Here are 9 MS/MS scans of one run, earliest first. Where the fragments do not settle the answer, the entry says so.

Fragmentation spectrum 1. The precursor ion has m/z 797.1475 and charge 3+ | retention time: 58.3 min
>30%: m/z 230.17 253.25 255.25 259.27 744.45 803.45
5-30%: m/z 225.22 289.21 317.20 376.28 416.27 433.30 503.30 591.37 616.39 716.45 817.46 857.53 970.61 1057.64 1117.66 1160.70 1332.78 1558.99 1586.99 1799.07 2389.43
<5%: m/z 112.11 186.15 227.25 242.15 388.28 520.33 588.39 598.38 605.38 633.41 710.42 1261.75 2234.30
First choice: [TMT6plex]-SVSLQLISATK[TMT6plex]PDASGK[TMT6plex] (0.75); alternatively something unlisted (0.25)
Assignments:
230.17: tag ion
242.15: internal LQ
289.21: a1
317.20: b1
376.28: y1
388.28: a2
416.27: b2
433.30: y2
503.30: b3
520.33: y3
588.39: a4
591.37: y4
598.38: b4-H2O
616.39: b4
710.42: y10²⁺
716.45: a5
744.45: b5
803.45: y6
857.53: b6
970.61: b7
1057.64: b8
1160.70: y7
1261.75: y8
1332.78: y9
1558.99: a11
1586.99: b11
1799.07: b13
2389.43: precursor

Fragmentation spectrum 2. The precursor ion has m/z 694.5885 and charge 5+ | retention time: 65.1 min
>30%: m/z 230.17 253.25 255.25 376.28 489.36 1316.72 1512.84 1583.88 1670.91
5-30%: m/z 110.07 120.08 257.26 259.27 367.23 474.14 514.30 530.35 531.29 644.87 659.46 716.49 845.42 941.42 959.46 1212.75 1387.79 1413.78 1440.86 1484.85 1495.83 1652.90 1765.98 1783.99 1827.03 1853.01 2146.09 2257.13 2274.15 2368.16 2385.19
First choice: [+229.1629]-HFMEANK[+229.1629]PVASIC[+47.9847]HGQQILAAGGLLK[+229.1629] (0.35); alternatively something unlisted (0.65)
Assignments:
110.07: imm(H)
120.08: imm(F)
230.17: tag ion
367.23: b1
376.28: y1
474.14: internal C[+47.9847]HGQ
489.36: y2
514.30: b2
659.46: y4
716.49: y5
845.42: b5
959.46: b6
1316.72: b7
1413.78: b8
1484.85: a9
1512.84: b9
1583.88: b10
1652.90: b11-H2O
1670.91: b11
1765.98: b12-H2O
1783.99: b12
2257.13: b16
2368.16: b17-NH3
2385.19: b17

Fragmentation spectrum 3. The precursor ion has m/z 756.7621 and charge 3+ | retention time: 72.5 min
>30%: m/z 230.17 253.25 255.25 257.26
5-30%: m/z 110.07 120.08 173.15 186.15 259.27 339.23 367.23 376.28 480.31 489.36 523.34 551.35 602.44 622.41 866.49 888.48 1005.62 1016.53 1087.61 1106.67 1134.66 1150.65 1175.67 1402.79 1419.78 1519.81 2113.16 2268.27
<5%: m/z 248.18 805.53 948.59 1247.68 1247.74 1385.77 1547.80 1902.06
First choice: [TMT6plex]-HLALSDQVPSFTVVFK[TMT6plex] with a sodium ion in place of a proton (+21.982 Da) (unlocalised) (0.90)
Assignments:
110.07: imm(H)
120.08: imm(F)
230.17: tag ion
339.23: a1
367.23: b1
376.28: y1
480.31: b2
523.34: y2
551.35: b3
622.41: y3
888.48: b6
1016.53: b7
1519.81: a12
1547.80: b12
1902.06: y15
2268.27: precursor

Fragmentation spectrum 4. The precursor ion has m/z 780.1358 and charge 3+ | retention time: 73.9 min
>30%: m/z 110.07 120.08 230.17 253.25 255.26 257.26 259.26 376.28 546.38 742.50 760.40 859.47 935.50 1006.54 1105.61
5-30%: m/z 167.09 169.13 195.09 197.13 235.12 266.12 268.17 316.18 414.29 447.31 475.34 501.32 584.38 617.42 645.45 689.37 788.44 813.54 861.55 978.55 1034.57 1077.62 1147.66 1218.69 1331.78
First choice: [TMT6plex]-LSSGDVFVILAGHPVAVK[TMT6plex]A (0.99)
Assignments:
110.07: imm(H)
120.08: imm(F)
230.17: tag ion
266.12: internal AGH
268.17: internal PVA
447.31: y2
546.38: y3
617.42: y4
689.37: b5
788.44: b6
813.54: y6
935.50: b7
1034.57: b8
1147.66: b9
1331.78: b11

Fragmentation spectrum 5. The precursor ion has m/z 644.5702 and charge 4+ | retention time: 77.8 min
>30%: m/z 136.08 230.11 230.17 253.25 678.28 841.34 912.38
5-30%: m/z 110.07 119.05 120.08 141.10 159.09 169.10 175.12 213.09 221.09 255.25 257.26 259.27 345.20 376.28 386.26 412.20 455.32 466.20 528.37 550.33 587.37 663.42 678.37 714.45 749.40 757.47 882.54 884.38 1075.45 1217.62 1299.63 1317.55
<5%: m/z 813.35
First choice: [+229.1629]-C[+45.9877]SPDYAYGAGGFPAWGIK[+229.1629]PN (0.90)
Assignments:
120.08: imm(F)
136.08: imm(Y)
141.10: internal PA-CO
159.09: imm(W)
169.10: internal PA
213.09: y2-NH3
221.09: internal YG
230.11: y2
230.17: tag ion
412.20: internal PAWG
455.32: internal K[+229.1629]P
466.20: b2
528.37: internal GIK[+229.1629]
587.37: y3
678.28: b4
678.37: y11-NH3²⁺
714.45: internal WGIK[+229.1629]
757.47: y5
813.35: a5
841.34: b5
882.54: internal PAWGIK[+229.1629]
884.38: a6
912.38: b6
1075.45: b7
1317.55: b11

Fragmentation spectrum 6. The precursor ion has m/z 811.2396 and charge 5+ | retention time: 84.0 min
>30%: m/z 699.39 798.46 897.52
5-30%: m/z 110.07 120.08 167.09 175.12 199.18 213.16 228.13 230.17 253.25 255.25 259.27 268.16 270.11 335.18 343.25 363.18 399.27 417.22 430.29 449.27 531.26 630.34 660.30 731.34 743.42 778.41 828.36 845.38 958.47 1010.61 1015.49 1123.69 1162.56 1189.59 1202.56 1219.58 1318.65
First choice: LSSGDVFVILAGHPVAVK[TMT6plex]ASSNLDLLGFGINAENNQR (0.90)
Assignments:
110.07: imm(H)
120.08: imm(F)
175.12: y1
230.17: tag ion
268.16: internal PVA
363.18: internal AGHP
417.22: y3
531.26: y4
660.30: y5
731.34: y6
828.36: y7-NH3
845.38: y7
958.47: y8
1015.49: y9
1162.56: y10
1202.56: y11-NH3
1219.58: y11

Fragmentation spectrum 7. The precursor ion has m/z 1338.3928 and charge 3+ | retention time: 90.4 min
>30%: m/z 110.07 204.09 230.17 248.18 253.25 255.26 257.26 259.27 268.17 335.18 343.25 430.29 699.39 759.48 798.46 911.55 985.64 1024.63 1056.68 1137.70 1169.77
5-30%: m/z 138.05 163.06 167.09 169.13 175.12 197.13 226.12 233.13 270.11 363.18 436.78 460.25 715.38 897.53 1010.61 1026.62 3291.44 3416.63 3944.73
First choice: no peptide assigned

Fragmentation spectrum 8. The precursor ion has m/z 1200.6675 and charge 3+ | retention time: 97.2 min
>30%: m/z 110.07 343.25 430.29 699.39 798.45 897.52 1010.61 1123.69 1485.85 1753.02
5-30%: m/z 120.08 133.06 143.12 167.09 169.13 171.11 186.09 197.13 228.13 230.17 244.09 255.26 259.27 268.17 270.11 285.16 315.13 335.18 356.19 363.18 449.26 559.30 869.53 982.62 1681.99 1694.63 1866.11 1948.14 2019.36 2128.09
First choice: [TMT6plex]-LSPGDVVIIPAGHPVAITASSNLNLLGFGINAEN (0.90)
Assignments:
110.07: imm(H)
120.08: imm(F)
133.06: y1
143.12: internal VA-CO
169.13: internal PV-CO
171.11: internal VA
186.09: internal NA
197.13: internal PV
228.13: internal NL
230.17: tag ion
244.09: y2-H2O
268.17: internal PVA
270.11: internal PGD
285.16: internal GIN
315.13: y3-H2O
343.25: b1
356.19: internal GINA
363.18: internal PAGH
430.29: b2
559.30: internal PAGHPV
699.39: b5
798.45: b6
869.53: a7
897.52: b7
982.62: a8
1010.61: b8
1123.69: b9
1485.85: b13
1681.99: b15
1753.02: b16
1866.11: b17

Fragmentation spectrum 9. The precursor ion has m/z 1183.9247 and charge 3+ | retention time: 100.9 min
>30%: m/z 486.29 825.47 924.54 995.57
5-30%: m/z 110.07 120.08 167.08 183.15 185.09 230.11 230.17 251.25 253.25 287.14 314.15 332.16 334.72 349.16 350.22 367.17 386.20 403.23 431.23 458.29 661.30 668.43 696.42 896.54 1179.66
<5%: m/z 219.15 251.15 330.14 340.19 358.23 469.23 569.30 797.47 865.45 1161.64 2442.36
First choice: [+229.1629]-AGQPIEVAPSFVFLASNQC[+45.9877]SSYITGQVLHPN (0.90)
Assignments:
110.07: imm(H)
120.08: imm(F)
167.08: internal PS-H2O
185.09: internal PS
230.11: y2
230.17: tag ion
251.15: internal LH
287.14: internal TGQ
314.15: internal PSF-H2O
330.14: internal SNQ
332.16: internal PSF
340.19: internal PIE
349.16: y3-H2O
350.22: internal VLH
358.23: b2
367.17: y3
386.20: internal LASN
431.23: internal PSFV
458.29: a3
486.29: b3
668.43: a5
696.42: b5
797.47: a6
825.47: b6
865.45: y8
896.54: a7
924.54: b7
995.57: b8
1161.64: b10-H2O
1179.66: b10

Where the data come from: The sample was prepared from Lathyrus oleraceus subsp. oleraceus. Experimental condition: material: seed protein isolate. Cleaved with trypsin. Data acquired on Q Exactive.